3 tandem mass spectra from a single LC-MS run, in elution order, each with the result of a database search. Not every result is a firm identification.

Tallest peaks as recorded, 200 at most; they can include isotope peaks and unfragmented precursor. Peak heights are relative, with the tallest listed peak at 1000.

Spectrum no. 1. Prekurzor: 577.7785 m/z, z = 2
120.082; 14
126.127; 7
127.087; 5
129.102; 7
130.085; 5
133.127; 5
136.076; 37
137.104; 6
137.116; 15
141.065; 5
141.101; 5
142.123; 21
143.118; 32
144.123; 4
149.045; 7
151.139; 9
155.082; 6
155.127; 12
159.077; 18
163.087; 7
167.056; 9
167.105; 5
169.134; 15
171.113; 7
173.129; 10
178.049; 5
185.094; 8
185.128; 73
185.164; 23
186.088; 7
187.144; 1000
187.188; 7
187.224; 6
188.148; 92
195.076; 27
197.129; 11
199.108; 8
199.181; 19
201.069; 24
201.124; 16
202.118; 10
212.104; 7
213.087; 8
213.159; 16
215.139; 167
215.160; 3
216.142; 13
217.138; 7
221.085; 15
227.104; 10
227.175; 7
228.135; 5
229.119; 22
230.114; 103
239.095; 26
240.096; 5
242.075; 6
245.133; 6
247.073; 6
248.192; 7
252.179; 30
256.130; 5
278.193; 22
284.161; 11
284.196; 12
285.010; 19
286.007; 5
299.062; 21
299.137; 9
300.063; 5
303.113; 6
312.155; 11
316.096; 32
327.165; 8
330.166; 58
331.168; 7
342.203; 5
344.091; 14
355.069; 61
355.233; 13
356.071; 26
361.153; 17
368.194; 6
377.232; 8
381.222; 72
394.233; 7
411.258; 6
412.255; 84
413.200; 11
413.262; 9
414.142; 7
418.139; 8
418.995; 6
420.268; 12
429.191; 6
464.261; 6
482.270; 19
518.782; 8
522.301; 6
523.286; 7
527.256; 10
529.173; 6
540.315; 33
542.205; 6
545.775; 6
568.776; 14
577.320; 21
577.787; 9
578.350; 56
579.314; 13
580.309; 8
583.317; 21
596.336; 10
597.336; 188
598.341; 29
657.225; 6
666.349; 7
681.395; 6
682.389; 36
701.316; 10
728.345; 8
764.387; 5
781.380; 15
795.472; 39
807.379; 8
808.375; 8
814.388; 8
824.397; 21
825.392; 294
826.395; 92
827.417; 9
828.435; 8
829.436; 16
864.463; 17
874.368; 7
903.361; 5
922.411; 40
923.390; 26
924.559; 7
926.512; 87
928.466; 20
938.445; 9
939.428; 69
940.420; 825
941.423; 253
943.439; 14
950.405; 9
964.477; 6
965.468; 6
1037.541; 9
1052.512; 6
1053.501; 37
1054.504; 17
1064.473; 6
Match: TLDC[+125.0477]GQGAVR[+10.0083] (90%)
Observed mass: 1153.542 Da
Interpreted peaks: 143.118 int(AV-28), 171.113 int(AV), 185.128 y(1), 186.088 int(GQ), 187.144 a(2), 188.148 a(2)+i, 197.129 b(2)-18, 201.124 int(LD-28), 215.139 b(2), 216.142 b(2)+i, 228.135 int(GAV), 229.119 int(LD), 284.196 y(2), 312.155 b(3)-18, 316.096 int(DC[+125.0477]-28), 330.166 b(3), 331.168 b(3)+i, 344.091 int(DC[+125.0477]), 355.233 y(3), 412.255 y(4), 413.200 y(7)^2, 413.262 y(4)+i, 414.142 int(C[+125.0477]GQ), 523.286 y(5)-17, 527.256 y(9)^2, 529.173 int(DC[+125.0477]GQ), 540.315 y(5), 568.776 p-18^2, 580.309 y(6)-17, 597.336 y(6), 598.341 y(6)+i, 825.392 y(7), 826.395 y(7)+i, 922.411 y(8)-18, 923.390 y(8)-17, 940.420 y(8), 941.423 y(8)+i, 1053.501 y(9), 1054.504 y(9)+i

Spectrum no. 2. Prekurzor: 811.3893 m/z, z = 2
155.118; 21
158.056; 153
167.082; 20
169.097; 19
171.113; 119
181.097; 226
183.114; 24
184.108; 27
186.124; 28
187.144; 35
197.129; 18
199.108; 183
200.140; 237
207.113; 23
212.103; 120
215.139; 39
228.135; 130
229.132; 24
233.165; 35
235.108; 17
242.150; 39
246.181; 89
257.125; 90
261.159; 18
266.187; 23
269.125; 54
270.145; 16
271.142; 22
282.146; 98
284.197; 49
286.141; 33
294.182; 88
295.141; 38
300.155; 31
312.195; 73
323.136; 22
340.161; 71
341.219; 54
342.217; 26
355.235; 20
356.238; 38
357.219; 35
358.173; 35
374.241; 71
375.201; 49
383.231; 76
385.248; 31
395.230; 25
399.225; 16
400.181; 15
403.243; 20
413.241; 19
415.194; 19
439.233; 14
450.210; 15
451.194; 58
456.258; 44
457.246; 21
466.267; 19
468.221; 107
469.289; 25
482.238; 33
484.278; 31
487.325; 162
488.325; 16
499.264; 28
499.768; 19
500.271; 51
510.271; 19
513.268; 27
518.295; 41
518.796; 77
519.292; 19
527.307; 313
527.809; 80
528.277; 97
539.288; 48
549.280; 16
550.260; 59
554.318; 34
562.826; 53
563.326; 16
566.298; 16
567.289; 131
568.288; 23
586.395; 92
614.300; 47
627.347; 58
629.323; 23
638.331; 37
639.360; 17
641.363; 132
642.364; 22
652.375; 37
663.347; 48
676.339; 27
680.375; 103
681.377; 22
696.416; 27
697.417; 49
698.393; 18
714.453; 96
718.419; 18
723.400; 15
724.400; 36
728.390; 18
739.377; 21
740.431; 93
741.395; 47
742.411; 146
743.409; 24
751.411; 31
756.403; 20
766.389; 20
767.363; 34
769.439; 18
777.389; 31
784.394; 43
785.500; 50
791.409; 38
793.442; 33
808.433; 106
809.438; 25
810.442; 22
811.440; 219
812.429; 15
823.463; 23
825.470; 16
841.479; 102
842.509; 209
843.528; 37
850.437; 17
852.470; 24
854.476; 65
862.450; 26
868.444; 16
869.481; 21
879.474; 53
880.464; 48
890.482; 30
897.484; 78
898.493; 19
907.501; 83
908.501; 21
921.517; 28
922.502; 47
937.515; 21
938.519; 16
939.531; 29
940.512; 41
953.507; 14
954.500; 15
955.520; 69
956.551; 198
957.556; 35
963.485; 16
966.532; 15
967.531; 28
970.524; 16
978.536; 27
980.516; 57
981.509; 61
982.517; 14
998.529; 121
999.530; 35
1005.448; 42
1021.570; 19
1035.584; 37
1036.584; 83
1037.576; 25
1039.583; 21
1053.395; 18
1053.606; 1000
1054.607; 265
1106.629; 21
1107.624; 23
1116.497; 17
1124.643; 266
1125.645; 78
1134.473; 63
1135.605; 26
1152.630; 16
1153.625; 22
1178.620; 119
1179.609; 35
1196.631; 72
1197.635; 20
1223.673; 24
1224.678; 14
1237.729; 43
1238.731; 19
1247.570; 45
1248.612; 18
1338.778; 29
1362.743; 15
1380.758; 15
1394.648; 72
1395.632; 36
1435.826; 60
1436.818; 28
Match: NIFIEC[+125.0477]TGTDFTK[+8.0142] (55%)
Observed mass: 1620.764 Da
Interpreted peaks: 200.140 a(2), 228.135 b(2), 358.173 b(3)-17, 375.201 b(3), 403.243 y(3), 676.339 y(6), 777.389 y(7), 1005.448 y(8), 1134.473 y(9), 1247.570 y(10), 1394.648 y(11)

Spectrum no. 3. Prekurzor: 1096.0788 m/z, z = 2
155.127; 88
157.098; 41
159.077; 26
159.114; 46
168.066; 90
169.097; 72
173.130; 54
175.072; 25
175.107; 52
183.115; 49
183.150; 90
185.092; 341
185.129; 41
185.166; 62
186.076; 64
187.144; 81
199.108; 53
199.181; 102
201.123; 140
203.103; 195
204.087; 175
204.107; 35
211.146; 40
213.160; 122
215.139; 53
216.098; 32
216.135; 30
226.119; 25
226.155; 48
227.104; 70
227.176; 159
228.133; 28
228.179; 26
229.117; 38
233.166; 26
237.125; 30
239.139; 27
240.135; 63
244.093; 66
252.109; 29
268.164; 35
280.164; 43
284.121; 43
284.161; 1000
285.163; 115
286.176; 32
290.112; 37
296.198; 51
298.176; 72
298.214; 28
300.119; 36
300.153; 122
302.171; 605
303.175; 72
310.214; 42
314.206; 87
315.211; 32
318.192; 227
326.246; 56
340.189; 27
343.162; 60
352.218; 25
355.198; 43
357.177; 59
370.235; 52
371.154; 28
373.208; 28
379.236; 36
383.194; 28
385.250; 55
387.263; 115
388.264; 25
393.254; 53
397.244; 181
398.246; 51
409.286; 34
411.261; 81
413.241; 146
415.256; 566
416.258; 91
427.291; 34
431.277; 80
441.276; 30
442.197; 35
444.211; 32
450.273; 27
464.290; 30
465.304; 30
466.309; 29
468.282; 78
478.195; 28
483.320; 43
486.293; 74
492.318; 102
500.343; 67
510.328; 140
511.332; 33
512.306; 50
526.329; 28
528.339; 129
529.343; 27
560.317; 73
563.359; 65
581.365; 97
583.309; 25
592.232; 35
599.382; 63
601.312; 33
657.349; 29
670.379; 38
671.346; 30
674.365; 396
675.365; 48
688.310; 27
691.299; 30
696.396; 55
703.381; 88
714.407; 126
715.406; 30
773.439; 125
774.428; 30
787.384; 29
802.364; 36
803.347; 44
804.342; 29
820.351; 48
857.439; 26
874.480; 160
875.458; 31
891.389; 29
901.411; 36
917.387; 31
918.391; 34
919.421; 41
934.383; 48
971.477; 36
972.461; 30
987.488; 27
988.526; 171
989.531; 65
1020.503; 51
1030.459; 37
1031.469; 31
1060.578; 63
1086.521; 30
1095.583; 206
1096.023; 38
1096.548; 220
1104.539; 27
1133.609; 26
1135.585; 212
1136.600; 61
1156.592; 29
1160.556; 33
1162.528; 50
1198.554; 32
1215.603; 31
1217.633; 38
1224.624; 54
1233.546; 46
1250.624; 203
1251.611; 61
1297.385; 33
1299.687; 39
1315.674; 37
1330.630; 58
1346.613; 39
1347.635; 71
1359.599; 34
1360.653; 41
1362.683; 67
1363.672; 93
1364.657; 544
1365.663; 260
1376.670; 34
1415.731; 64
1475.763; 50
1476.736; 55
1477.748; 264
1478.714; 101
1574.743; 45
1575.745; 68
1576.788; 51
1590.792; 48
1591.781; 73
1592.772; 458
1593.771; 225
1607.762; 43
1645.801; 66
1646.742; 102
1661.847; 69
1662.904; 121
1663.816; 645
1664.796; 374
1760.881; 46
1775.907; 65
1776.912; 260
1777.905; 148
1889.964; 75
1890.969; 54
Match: TTVLLADINDFNTVNEIYK[Label:13C(6)15N(2)] (99%)
Precursor mass error: +6.0 ppm; Explained intensity: 63%; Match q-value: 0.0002; Observed mass: 2190.143 Da
Interpreted peaks: 155.127 y(1), 173.130 int(TV-28), 175.107 a(2), 183.115 int(TV-18), 185.092 b(2)-18, 185.129 int(LA), 185.166 int(VL-28), 199.181 int(LL-28), 201.123 int(TV), 203.103 b(2), 204.107 b(2)+i, 213.160 int(VL), 216.098 int(NT), 227.176 int(LL), 228.133 int(IN), 228.179 int(LL)+i, 229.117 int(DI), 244.093 int(NE), 284.161 b(3)-18, 285.163 b(3)-18+i, 296.198 int(TVL-18), 298.214 int(LLA), 302.171 b(3), 303.175 b(3)+i, 314.206 int(TVL), 315.211 int(TVL)+i, 318.192 y(2), 326.246 int(VLL), 343.162 int(DIN), 357.177 int(NEI), 387.263 a(4), 388.264 a(4)+i, 397.244 b(4)-18, 398.246 b(4)-18+i, 413.241 int(LLAD), 415.256 b(4), 416.258 b(4)+i, 427.291 int(TVLL), 431.277 y(3), 444.211 int(TVNE), 478.195 int(DFNT), 500.343 a(5), 510.328 b(5)-18, 511.332 b(5)-18+i, 528.339 b(5), 529.343 b(5)+i, 560.317 y(4), 581.365 b(6)-18, 599.382 b(6), 657.349 y(5)-17, 674.365 y(5), 675.365 y(5)+i, 696.396 b(7)-18, 714.407 b(7), 715.406 b(7)+i, 773.439 y(6), 857.439 y(7)-17, 874.480 y(7), 988.526 y(8), 989.531 y(8)+i, 1135.585 y(9), 1250.624 y(10), 1299.687 b(12)-18, 1347.635 y(11)-17, 1364.657 y(11), 1365.663 y(11)+i, 1477.748 y(12), 1574.743 y(13)-18, 1575.745 y(13)-17, 1592.772 y(13), 1593.771 y(13)+i, 1645.801 y(14)-18, 1663.816 y(14), 1760.881 b(16), 1776.912 y(15), 1777.905 y(15)+i, 1889.964 y(16), 1890.969 y(16)+i

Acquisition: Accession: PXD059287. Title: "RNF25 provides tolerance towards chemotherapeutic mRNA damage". organism=Homo sapiens. Sample conditions: strain: HAP1; material: cells; dose: 5 µM; time: 4 hours; extract: diGly (ubiquitin remnant) peptide enrichment. Proteolysis: trypsin. Fragmentation: HCD; instrument: Q Exactive Plus.